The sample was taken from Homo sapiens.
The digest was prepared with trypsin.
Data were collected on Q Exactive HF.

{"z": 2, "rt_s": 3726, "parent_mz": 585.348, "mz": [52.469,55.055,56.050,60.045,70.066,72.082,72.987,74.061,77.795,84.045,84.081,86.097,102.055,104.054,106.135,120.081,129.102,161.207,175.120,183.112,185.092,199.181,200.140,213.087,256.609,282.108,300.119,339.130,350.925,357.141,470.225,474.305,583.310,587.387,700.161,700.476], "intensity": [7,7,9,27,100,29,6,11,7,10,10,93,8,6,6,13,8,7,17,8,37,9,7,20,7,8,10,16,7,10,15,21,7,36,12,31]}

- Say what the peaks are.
  175.120 y1, 474.305 y4, 587.387 y5, 700.476 y6, 213.087 b2, 300.119 b3, 357.141 b4, 470.225 b5, 583.310 b6, 282.108 b3-H2O, 339.130 b4-H2O, 185.092 a2, 60.045 imm S, 70.066 imm P, 72.082 imm V, 86.097 imm L/I

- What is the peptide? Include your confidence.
  DPSGLLISVIR (99%)